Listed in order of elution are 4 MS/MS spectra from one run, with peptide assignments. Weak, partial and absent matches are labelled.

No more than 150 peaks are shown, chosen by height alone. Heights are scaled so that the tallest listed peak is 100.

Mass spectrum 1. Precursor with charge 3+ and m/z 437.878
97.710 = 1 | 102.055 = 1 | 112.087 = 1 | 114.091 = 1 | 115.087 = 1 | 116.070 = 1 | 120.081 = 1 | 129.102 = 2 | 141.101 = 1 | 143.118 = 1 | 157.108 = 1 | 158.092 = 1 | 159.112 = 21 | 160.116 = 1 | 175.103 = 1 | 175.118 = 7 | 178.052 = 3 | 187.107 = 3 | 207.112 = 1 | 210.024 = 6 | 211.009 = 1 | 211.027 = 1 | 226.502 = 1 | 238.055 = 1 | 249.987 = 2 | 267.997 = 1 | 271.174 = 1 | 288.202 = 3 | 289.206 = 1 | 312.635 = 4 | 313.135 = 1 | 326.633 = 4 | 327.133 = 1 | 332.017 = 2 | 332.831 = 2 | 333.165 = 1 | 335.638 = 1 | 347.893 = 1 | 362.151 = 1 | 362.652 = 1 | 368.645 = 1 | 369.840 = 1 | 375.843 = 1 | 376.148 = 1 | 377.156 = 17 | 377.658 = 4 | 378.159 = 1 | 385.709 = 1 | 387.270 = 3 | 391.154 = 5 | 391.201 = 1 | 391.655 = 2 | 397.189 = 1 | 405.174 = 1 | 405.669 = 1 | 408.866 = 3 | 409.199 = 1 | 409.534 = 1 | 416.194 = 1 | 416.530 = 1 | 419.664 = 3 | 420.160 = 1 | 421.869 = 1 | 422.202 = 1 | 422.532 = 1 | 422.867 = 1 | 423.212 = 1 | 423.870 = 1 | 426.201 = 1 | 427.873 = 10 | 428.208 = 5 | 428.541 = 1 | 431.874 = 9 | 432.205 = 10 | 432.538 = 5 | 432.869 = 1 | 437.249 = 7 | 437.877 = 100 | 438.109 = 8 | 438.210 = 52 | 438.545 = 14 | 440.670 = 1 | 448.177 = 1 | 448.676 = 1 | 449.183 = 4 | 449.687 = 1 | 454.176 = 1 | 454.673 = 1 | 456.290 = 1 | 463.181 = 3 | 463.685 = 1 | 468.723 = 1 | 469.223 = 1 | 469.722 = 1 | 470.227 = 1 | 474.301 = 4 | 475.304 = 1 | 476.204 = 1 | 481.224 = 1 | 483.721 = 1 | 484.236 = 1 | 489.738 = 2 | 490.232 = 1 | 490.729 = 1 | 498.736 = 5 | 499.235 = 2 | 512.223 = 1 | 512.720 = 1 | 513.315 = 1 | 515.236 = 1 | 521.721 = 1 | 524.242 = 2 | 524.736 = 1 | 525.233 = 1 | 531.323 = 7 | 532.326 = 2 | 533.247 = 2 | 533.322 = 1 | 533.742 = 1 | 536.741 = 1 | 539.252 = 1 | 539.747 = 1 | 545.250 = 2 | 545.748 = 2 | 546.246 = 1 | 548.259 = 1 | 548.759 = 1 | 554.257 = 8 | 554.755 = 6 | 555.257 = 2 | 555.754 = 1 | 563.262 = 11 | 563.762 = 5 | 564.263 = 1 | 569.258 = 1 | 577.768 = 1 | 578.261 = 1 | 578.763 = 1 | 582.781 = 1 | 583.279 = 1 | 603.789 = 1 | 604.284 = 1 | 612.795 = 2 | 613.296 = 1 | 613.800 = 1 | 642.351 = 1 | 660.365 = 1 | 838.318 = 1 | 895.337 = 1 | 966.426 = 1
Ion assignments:
- 175.118: y1 +R
- 288.202: y2 +L
- 387.270: y3 +V
- 474.301: y4 +S
- 531.323: y5 +G
- 660.365: y6 +E
- 563.262: y10²⁺
- 375.843: y10³⁺
- 612.795: y11²⁺ +V
- 408.866: y11³⁺
- 187.107: b2 +SV
- 838.318: b8
- 157.108: y1-H2O
- 158.092: y1-NH3
- 271.174: y2-NH3
- 456.290: y4-H2O
- 513.315: y5-H2O
- 642.351: y6-H2O
- 385.709: y7-H2O²⁺
- 554.257: y10-H2O²⁺
- 603.789: y11-H2O²⁺
- 604.284: y11-NH3²⁺
- 159.112: a2
- 431.874: parent-H2O³⁺
- 432.205: parent-NH3³⁺
- 437.877: parent³⁺
- 102.055: imm. E
- 112.087: imm. R-NH3
- 160.116: a2 13C
- 289.206: y2 13C
- 409.199: y11³⁺ 13C
- 409.534: y11³⁺ 13C2
- 432.538: parent-NH3³⁺ 13C
- 432.869: parent-NH3³⁺ 13C2
- 438.210: parent³⁺ 13C
- 438.545: parent³⁺ 13C2
- 475.304: y4 13C
- 532.326: y5 13C
- 554.755: y10-H2O²⁺ 13C
- 555.257: y10-H2O²⁺ 13C2
- 555.754: y10-H2O²⁺ 13C3
- 563.762: y10²⁺ 13C
- 564.263: y10²⁺ 13C2
- 613.296: y11²⁺ 13C
- 613.800: y11²⁺ 13C2
Likeliest peptide: SVEGLQEGSVLR with a calcium ion in place of two protons (+37.947 Da); the site is not settled (prob. 90%)

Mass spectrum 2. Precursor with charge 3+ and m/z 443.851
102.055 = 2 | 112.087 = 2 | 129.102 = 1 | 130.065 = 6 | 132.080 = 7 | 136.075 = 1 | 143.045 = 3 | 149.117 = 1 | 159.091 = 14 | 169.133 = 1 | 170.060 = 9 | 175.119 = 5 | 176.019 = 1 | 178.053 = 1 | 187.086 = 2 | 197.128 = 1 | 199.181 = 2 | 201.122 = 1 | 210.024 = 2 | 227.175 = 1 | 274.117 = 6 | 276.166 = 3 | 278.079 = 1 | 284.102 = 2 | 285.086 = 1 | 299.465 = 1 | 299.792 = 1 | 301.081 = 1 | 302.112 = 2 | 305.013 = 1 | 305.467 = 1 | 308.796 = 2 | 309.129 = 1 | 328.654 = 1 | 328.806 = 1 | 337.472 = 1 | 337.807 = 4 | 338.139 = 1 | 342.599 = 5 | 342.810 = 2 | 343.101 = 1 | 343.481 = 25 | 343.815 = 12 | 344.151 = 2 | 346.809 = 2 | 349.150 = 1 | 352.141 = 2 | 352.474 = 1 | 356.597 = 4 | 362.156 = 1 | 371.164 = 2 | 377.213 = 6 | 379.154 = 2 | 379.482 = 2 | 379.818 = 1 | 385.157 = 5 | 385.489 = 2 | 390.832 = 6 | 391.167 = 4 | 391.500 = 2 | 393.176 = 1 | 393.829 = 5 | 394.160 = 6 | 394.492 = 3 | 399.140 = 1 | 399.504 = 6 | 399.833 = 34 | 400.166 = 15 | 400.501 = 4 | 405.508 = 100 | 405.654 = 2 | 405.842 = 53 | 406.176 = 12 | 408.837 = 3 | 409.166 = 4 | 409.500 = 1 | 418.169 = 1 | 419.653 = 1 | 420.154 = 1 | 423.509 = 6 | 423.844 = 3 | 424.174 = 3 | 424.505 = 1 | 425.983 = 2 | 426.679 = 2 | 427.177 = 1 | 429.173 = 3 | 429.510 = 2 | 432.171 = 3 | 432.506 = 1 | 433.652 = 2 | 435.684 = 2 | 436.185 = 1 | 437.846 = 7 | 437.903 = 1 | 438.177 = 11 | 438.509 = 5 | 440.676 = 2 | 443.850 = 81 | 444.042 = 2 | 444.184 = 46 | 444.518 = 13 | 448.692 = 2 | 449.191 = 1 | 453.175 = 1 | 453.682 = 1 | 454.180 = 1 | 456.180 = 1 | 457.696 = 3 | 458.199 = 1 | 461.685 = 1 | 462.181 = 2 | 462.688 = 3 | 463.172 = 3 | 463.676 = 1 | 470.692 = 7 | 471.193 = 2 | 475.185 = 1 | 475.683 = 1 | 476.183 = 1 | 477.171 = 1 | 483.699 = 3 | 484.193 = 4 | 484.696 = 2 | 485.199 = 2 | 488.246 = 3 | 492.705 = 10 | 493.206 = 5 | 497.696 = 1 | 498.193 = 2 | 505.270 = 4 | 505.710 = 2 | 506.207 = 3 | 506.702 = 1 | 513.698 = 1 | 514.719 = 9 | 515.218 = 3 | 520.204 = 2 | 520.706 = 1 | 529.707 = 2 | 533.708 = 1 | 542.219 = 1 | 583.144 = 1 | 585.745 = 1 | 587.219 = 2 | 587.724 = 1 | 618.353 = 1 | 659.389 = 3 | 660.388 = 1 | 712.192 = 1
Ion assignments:
- 175.119: y1 +R
- 276.166: y2 +T
- 377.213: y3 +T
- 505.270: y4 +Q
- 618.353: y5 +L
- 393.176: y6²⁺ +E[Cation:Ca]
- 457.696: y7²⁺ +E
- 305.467: y7³⁺
- 514.719: y8²⁺ +N
- 343.481: y8³⁺
- 405.508: y9³⁺ +W
- 302.112: b2 +DW
- 712.192: b5 +NEE[Cation:Ca]
- 488.246: y4-NH3
- 448.692: y7-H2O²⁺
- 505.710: y8-H2O²⁺
- 506.207: y8-NH3²⁺
- 284.102: b2-H2O
- 274.117: a2
- 437.846: parent-H2O³⁺
- 438.177: parent-NH3³⁺
- 443.850: parent³⁺
- 102.055: imm. E
- 112.087: imm. R-NH3
- 159.091: imm. W
- 343.815: y8³⁺ 13C
- 344.151: y8³⁺ 13C2
- 405.842: y9³⁺ 13C
- 406.176: y9³⁺ 13C2
- 438.509: parent-NH3³⁺ 13C
- 444.184: parent³⁺ 13C
- 444.518: parent³⁺ 13C2
- 449.191: y7-H2O²⁺ 13C
- 458.199: y7²⁺ 13C
- 515.218: y8²⁺ 13C
Likeliest peptide: DWNEELQTTR + a calcium ion in place of two protons (+37.947 Da) (site open) (prob. 75%) or something unlisted (prob. 25%)

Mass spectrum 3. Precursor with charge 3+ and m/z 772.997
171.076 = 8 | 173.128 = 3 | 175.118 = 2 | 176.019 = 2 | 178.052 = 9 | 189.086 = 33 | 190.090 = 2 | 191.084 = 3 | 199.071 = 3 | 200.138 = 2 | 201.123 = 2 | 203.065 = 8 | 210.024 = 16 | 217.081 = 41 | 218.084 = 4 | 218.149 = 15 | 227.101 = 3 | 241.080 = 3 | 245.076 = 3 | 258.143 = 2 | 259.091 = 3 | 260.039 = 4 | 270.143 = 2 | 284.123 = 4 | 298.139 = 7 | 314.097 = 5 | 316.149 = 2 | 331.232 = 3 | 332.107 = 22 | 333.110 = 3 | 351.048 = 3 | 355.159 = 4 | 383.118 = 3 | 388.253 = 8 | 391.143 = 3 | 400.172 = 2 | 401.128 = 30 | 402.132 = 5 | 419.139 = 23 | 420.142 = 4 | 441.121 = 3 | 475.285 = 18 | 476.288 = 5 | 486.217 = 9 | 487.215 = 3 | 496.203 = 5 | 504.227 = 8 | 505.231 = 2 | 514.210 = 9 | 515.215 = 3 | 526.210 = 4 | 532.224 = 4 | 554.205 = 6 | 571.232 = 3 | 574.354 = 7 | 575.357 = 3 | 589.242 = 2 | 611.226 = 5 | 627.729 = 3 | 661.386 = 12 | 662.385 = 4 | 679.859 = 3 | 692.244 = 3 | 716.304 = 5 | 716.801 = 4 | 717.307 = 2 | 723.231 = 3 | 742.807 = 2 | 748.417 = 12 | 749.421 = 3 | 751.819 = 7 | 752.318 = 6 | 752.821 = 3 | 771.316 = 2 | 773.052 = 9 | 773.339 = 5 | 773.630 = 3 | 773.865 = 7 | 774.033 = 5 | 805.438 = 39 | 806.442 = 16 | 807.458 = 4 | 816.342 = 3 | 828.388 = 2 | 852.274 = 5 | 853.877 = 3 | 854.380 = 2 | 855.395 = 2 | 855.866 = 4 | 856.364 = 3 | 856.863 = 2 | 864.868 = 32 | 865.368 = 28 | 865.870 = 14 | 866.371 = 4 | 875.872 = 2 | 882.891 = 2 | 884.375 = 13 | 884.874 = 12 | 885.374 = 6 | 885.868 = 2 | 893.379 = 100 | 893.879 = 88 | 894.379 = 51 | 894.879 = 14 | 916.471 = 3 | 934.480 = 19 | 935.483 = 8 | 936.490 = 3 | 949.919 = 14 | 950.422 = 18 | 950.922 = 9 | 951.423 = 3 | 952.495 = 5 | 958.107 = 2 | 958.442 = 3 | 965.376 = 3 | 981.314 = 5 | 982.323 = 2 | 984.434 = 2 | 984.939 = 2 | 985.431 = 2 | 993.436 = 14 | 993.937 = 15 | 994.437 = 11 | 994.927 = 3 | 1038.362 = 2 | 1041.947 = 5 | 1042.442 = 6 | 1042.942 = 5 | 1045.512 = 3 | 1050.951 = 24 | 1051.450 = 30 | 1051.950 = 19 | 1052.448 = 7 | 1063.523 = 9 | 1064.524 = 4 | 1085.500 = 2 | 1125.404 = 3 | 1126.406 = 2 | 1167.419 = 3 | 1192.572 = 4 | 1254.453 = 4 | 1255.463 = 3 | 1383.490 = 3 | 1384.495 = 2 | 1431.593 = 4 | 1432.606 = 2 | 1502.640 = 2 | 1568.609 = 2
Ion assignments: -
Likeliest peptide: not identified

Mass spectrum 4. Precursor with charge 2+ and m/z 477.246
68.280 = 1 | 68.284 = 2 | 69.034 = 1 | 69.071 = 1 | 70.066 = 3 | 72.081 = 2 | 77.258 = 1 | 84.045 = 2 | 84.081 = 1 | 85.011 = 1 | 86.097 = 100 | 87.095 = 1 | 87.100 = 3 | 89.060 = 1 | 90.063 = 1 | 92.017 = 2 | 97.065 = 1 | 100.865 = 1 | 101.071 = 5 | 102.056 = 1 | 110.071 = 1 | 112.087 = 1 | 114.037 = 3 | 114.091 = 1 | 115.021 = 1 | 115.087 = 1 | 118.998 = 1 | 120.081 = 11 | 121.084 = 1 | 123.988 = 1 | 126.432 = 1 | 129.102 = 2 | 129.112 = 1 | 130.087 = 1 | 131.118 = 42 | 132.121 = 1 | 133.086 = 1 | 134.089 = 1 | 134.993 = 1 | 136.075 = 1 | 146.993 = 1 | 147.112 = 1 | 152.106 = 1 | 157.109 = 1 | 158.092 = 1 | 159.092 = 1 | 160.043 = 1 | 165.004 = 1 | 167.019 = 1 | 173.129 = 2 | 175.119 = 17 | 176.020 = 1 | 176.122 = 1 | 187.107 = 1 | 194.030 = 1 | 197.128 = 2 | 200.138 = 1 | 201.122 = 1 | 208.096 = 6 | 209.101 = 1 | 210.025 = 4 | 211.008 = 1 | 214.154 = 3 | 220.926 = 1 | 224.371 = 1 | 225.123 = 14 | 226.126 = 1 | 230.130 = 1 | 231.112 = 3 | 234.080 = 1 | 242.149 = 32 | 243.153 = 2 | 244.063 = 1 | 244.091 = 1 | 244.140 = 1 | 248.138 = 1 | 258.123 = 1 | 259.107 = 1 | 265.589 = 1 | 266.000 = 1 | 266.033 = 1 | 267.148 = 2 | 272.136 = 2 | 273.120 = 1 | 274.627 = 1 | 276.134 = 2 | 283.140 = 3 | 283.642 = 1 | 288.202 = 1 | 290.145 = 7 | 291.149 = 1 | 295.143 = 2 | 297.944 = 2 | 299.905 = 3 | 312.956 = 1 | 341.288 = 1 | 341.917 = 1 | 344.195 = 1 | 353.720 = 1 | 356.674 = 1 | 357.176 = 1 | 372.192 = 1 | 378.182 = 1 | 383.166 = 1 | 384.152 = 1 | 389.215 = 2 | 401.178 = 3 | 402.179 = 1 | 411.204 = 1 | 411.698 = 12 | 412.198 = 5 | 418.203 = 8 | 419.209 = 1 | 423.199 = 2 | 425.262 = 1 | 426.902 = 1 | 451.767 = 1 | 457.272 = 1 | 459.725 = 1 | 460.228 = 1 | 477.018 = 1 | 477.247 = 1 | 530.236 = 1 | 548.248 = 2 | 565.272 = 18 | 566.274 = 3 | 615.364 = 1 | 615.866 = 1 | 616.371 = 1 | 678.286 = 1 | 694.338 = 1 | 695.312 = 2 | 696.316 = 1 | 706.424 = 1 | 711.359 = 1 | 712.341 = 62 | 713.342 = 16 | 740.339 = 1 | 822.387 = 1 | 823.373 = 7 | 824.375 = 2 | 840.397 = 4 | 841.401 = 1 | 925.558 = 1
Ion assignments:
- 175.119: y1 +R
- 290.145: y2 +N[Deamidated]
- 418.203: y3 +Q
- 565.272: y4 +F
- 283.140: y4²⁺
- 712.341: y5 +F
- 356.674: y5²⁺
- 840.397: y6 +Q
- 242.149: b2 +LQ
- 389.215: b3 +F
- 157.109: y1-H2O
- 158.092: y1-NH3
- 272.136: y2-H2O
- 273.120: y2-NH3
- 401.178: y3-NH3
- 548.248: y4-NH3
- 274.627: y4-NH3²⁺
- 695.312: y5-NH3
- 823.373: y6-NH3
- 225.123: b2-NH3
- 372.192: b3-NH3
- 214.154: a2
- 477.247: parent²⁺
- 244.091: int QN[Deamidated]
- 248.138: int QF-CO
- 267.148: int FF-CO
- 276.134: int QF
- 295.143: int FF
- 423.199: int QFF
- 84.045: imm. Q-NH3
- 86.097: imm. L/I
- 101.071: imm. Q
- 112.087: imm. R-NH3
- 120.081: imm. F
- 129.112: imm. R
- 87.100: imm. L/I 13C
- 121.084: imm. F 13C
- 176.122: y1 13C
- 226.126: b2-NH3 13C
- 243.153: b2 13C
- 283.642: y4²⁺ 13C
- 291.149: y2 13C
- 402.179: y3-NH3 13C
- 419.209: y3 13C
- 566.274: y4 13C
- 696.316: y5-NH3 13C
- 713.342: y5 13C
- 824.375: y6-NH3 13C
- 841.401: y6 13C
Likeliest peptide: LQFFQN[Deamidated]R (prob. 99%)
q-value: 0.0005
Residues the ladder does not order: none

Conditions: The study covers Homo sapiens and Mus musculus. Digestion: trypsin. Acquired on Q Exactive.